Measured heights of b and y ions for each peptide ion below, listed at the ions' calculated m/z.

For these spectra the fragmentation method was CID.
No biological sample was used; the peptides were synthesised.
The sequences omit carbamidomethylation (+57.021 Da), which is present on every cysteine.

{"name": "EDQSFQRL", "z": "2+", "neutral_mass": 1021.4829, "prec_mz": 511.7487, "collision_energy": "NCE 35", "mz_values": [245.077, 288.203, 373.135, 389.714, 416.262, 446.201, 447.227, 460.167, 563.330, 607.236, 650.362, 735.294, 778.421, 891.396], "intensity_values": [40, 729, 70, 160, 999, 260, 30, 50, 539, 60, 579, 40, 90, 20], "ann": ["b(2)", "y(2)", "b(3)", "y(6)++", "y(3)", "b(7)++", "y(7)++", "b(4)", "y(4)", "b(5)", "y(5)", "b(6)", "y(6)", "b(7)"]}

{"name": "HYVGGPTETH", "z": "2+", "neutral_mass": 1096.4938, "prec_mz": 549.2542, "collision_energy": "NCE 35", "mz_values": [156.077, 257.124, 257.624, 301.130, 349.659, 386.167, 399.193, 400.198, 421.196, 457.219, 471.719, 480.725, 487.215, 514.241, 584.267, 641.289, 698.310, 712.341, 797.379, 841.384, 942.432, 960.442], "intensity_values": [50, 110, 20, 689, 10, 30, 50, 130, 30, 170, 120, 90, 20, 70, 40, 70, 460, 30, 999, 210, 290, 230], "ann": ["y(1)", "y(2)", "b(5)++", "b(2)", "y(7)++", "y(3)", "y(8)++", "b(3)", "b(8)++", "b(4)", "b(9)++", "y(9)++", "y(4)", "b(5)", "y(5)", "y(6)", "y(7)", "b(7)", "y(8)", "b(8)", "b(9)", "y(9)"]}

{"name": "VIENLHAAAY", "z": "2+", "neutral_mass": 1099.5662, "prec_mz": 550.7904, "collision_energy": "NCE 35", "mz_values": [182.081, 213.160, 253.118, 323.171, 324.155, 342.202, 380.193, 389.216, 395.193, 424.735, 444.714, 456.245, 460.253, 501.256, 532.251, 569.329, 645.336, 706.388, 759.378, 777.425, 848.462, 888.421, 919.500, 1001.505], "intensity_values": [523, 302, 314, 23, 35, 81, 46, 23, 81, 105, 70, 46, 709, 93, 511, 70, 35, 116, 267, 46, 558, 999, 999, 35], "ann": ["y(1)", "b(2)", "y(2)", "y(6)++", "y(3)", "b(3)", "y(7)++", "b(7)++", "y(4)", "b(8)++", "y(8)++", "b(4)", "b(9)++", "y(9)++", "y(5)", "b(5)", "y(6)", "b(6)", "y(7)", "b(7)", "b(8)", "y(8)", "b(9)", "y(9)"]}

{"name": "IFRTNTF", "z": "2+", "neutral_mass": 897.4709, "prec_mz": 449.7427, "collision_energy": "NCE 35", "mz_values": [166.086, 261.160, 267.134, 316.679, 367.203, 381.177, 393.201, 417.261, 482.225, 518.309, 632.352, 638.326, 733.399, 785.394], "intensity_values": [583, 202, 214, 12, 547, 24, 36, 190, 48, 71, 297, 583, 999, 238], "ann": ["y(1)", "b(2)", "y(2)", "b(5)++", "b(6)++", "y(3)", "y(6)++", "b(3)", "y(4)", "b(4)", "b(5)", "y(5)", "b(6)", "y(6)"]}

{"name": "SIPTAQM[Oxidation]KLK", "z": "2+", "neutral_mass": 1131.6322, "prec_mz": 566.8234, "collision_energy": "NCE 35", "mz_values": [466.765, 535.327, 734.423, 835.471, 932.523, 986.534], "intensity_values": [999, 100, 10, 10, 110, 10], "ann": ["y(8)++", "y(4)", "y(6)", "y(7)", "y(8)", "b(9)"]}

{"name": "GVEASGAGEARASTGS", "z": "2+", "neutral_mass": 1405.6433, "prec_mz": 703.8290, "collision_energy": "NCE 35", "mz_values": [264.119, 286.140, 351.151, 357.177, 418.199, 422.188, 444.209, 453.717, 493.239, 501.230, 525.744, 528.757, 561.263, 572.267, 578.289, 622.797, 625.784, 629.289, 649.326, 651.308, 675.318, 758.332, 778.369, 829.369, 835.390, 906.428, 963.449, 985.470, 1050.481, 1056.507, 1121.518, 1143.539, 1250.561], "intensity_values": [40, 50, 120, 60, 30, 60, 70, 20, 20, 90, 60, 70, 140, 260, 200, 160, 190, 80, 270, 999, 60, 100, 100, 90, 400, 120, 260, 170, 310, 460, 90, 190, 20], "ann": ["y(3)", "b(3)", "y(4)", "b(4)", "y(9)++", "y(5)", "b(5)", "y(10)++", "b(11)++", "b(6)", "y(12)++", "b(12)++", "y(13)++", "b(7)", "y(6)", "b(14)++", "y(14)++", "b(8)", "y(7)", "b(15)++", "y(15)++", "b(9)", "y(8)", "b(10)", "y(9)", "y(10)", "y(11)", "b(11)", "y(12)", "b(12)", "y(13)", "b(13)", "y(14)"]}

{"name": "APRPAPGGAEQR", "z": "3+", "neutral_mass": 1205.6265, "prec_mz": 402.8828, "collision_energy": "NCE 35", "mz_values": [169.097, 175.119, 216.614, 247.148, 252.132, 280.643, 295.674, 303.178, 324.185, 325.198, 352.696, 357.680, 388.214, 393.199, 422.251, 432.220, 441.725, 452.735, 493.288, 503.257, 516.765, 519.776, 560.279, 568.302, 617.300, 647.362, 704.384, 714.353, 775.421], "intensity_values": [30, 10, 20, 30, 80, 160, 160, 120, 210, 160, 270, 999, 519, 20, 20, 440, 20, 110, 719, 120, 10, 50, 170, 40, 340, 160, 100, 20, 20], "ann": ["b(2)", "y(1)", "y(3)++", "b(5)++", "y(4)++", "y(5)++", "b(6)++", "y(2)", "b(7)++", "b(3)", "b(8)++", "y(7)++", "b(9)++", "y(8)++", "b(4)", "y(3)", "y(9)++", "b(10)++", "b(5)", "y(4)", "b(11)++", "y(10)++", "y(5)", "y(11)++", "y(6)", "b(7)", "b(8)", "y(7)", "b(9)"]}